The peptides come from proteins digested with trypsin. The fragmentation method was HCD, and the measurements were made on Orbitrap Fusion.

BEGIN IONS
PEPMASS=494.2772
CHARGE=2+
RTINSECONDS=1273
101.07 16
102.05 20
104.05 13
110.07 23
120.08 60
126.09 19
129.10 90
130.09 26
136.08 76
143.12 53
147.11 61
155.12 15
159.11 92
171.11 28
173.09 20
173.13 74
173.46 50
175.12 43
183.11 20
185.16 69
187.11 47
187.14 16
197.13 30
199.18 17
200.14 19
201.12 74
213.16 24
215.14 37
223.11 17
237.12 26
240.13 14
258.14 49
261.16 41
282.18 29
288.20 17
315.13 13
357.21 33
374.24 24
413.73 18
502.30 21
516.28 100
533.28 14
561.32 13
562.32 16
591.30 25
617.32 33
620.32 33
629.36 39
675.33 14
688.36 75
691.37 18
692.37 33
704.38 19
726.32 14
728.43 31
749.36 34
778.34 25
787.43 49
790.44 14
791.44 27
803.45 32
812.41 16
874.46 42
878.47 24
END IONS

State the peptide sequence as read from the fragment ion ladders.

Precursor: m/z 494.2772; charge: 2+; neutral mass: 986.540 Da.

y series, C-terminal end first, starting from the mass of water plus a proton (19.018):
y1 147.11: +128.09 = K
y2 261.16: +114.05 = N
y3 374.24: +113.08 = L/I
y4 502.30: +128.06 = Q
y5 617.32: +115.02 = D
y6 688.36: +71.04 = A
y7 787.43: +99.07 = V
y8 874.46: +87.03 = S
Whole peptide (MH+) minus the last y ion: 113.09 = L/I

We match the spectrum to LSVADQLNK, calculated mass 986.540 Da. Caveat: nothing in these steps tells L from I.

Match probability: 99%
Fragment assignments: 129.10: y1-H2O, 688.36: y6, 201.12: b2, 173.13: a2, 147.11: y1, 258.14: int SVA, 787.43: y7, 874.46: y8, 261.16: y2, 617.32: y5, 357.21: y3-NH3, 282.18: b3-H2O, 130.09: y1-NH3, 374.24: y3, 502.30: y4, 183.11: b2-H2O, 101.07: imm(Q), 240.13: int SVA-H2O, 315.13: int ADQ